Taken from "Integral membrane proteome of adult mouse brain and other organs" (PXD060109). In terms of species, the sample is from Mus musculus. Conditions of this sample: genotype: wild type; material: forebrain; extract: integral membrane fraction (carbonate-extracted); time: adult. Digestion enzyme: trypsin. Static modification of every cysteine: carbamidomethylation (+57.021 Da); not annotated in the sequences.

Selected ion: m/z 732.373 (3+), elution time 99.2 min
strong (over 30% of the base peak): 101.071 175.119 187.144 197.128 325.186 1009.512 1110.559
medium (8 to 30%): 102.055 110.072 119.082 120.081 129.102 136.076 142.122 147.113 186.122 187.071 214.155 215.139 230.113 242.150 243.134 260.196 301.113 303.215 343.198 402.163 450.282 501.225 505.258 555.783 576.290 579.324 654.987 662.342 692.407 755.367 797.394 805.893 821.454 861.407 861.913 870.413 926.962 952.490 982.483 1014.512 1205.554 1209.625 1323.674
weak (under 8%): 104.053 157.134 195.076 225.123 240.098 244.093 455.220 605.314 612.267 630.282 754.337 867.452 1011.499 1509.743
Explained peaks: 175.119 (y1+); 303.215 (y2+); 450.282 (y3+); 579.324 (y4+); 692.407 (y5+); 821.454 (y6+); 952.490 (y7+); 1009.512 (y8+); 505.258 (y8++); 1110.559 (y9+); 555.783 (y9++); 1209.625 (y10+); 605.314 (y10++); 1323.674 (y11+); 662.342 (y11++); 1509.743 (y13+); 755.367 (y13++); 805.893 (y14++); 870.413 (y15++); 926.962 (y16++); 215.139 (b2+); 343.198 (b3+); 861.407 (y15-H2O++); 982.483 (y17-NH3++); 197.128 (b2-H2O+); 325.186 (b3-H2O+); 187.144 (a2+); 187.071 (int. GE); 214.155 (int. QI-CO); 225.123 (int. IE-H2O); 230.113 (int. TQ); 242.150 (int. QI); 243.134 (int. IE); 244.093 (int. EN); 301.113 (int. GEN); 402.163 (int. TGEN); 101.071 (imm Q); 102.055 (imm E); 104.053 (imm M); 120.081 (imm F); 861.913 (y15-H2O++ isotope)
First choice: LTQIETGENVTGMELEFKR [0.99]
PTMs: none
Elemental formula: C94H155N25O33S
Calculated monoisotopic mass: 2194.0940 Da
Backbone bonds with an ion: 16 of 18
From protein: Receptor-type tyrosine-protein phosphatase delta (Ptprd, Q64487)
Protein positions: 1632-1650
Precursor neutral mass: 2194.097 Da
Order not fixed by the main ion series: L1-T2, G7-E8